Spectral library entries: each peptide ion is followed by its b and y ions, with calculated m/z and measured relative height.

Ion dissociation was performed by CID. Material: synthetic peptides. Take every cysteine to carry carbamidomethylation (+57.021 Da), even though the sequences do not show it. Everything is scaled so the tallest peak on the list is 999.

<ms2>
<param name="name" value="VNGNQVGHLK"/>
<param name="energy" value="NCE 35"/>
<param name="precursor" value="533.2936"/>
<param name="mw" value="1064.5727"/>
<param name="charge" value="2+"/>
<mz>214.119 260.197 271.140 385.183 397.256 398.227 403.699 426.738 454.277 460.241 483.759 513.242 553.346 612.310 669.331 681.404 795.447 806.390 852.469 919.474</mz>
<rel_int>189 94 19 57 132 57 38 471 302 57 38 75 151 75 38 75 113 94 999 170</rel_int>
<annotation>"b2" "y2" "b3" "b4" "y3" "y7²⁺" "b8²⁺" "y8²⁺" "y4" "b9²⁺" "y9²⁺" "b5" "y5" "b6" "b7" "y6" "y7" "b8" "y8" "b9"</annotation>
</ms2>

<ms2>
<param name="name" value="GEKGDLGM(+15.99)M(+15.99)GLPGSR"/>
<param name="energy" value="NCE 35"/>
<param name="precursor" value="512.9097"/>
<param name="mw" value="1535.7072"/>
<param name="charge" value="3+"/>
<mz>187.071 208.616 319.172 367.187 402.681 416.225 440.704 469.215 476.199 487.215 504.710 525.757 529.309 561.252 586.331 600.299 611.781 657.320 675.829 733.366 804.356 1008.412 1121.497</mz>
<rel_int>10 90 30 80 40 999 50 90 110 30 80 20 140 859 120 70 30 30 70 60 50 10 30</rel_int>
<annotation>"b2" "y4²⁺" "y3" "y7²⁺" "b8²⁺" "y4" "y8²⁺" "y9²⁺" "b9²⁺" "b5" "b10²⁺" "y10²⁺" "y5" "b11²⁺" "y6" "b6" "y12²⁺" "b7" "y13²⁺" "y7" "b8" "b10" "b11"</annotation>
</ms2>

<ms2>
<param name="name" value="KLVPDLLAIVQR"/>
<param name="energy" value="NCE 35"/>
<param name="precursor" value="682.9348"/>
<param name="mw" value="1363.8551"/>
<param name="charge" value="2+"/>
<mz>242.186 341.255 402.246 512.811 515.330 553.334 562.345 586.367 666.419 699.451 779.503 812.535 850.540 927.562 963.624 1024.615 1123.683 1190.751 1236.767</mz>
<rel_int>10 160 30 70 40 50 50 90 40 70 30 110 20 30 20 999 140 10 80</rel_int>
<annotation>"b2" "b3" "y3" "y9²⁺" "y4" "b5" "y10²⁺" "y5" "b6" "y6" "b7" "y7" "b8" "y8" "b9" "y9" "y10" "b11" "y11"</annotation>
</ms2>